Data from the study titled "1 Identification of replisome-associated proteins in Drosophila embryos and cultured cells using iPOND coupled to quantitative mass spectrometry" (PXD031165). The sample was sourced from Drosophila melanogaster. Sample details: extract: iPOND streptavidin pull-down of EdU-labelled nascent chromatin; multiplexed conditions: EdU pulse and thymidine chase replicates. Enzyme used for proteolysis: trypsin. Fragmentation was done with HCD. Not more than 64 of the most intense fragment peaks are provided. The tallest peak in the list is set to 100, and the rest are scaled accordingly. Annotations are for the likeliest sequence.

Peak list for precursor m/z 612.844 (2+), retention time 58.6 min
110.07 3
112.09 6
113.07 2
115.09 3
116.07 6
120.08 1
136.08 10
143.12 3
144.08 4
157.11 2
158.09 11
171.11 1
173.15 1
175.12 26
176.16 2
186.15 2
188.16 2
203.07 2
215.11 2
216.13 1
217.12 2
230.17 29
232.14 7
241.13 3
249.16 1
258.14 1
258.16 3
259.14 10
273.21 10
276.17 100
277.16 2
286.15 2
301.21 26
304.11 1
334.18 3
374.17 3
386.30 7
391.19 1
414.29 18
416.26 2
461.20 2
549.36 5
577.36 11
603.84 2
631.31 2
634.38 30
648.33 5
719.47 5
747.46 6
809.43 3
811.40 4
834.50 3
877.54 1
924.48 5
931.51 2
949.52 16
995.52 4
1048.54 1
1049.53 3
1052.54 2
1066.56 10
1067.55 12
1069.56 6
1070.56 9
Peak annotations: y2 (276.17), b4 (634.38), tag ion (230.17), y1 (175.12), b1 (301.21), b2 (414.29), b7 (949.52), y1-NH3 (158.09), b3 (577.36), y2-NH3 (259.14), a1 (273.21), Imm-Y (136.08), a2 (386.30), b5 (747.46), Imm-R-NH3 (112.09), a3 (549.36), y8 (924.48), a5 (719.47), y6 (648.33), y7 (811.40), LYG internal (334.18), b6 (834.50), y2-H2O (258.16), GI-CO internal (143.12), y3-NH3 (374.17), y4-NH3 (461.20), LY internal (277.16), SD internal (203.07), precursor-H2O++ (603.84), y1-H2O (157.11), y6-NH3 (631.31), b7-H2O (931.51), GIS internal (258.14), SDT internal (304.11), y3 (391.19), LY-CO internal (249.16), GI internal (171.11)
Match: [+229.1629]-ALYGISDTR
ID confidence: confident, 99%
Mods: a TMT 6/10/11-plex tag on the N-terminus | Molecular formula: C51[13C]4H90N13[15N]O17 | Theoretical neutral mass: 1223.6713 Da | Matched intensity: 79% | Cleavages seen: 8 of 8 | Measured neutral mass: 1223.673 Da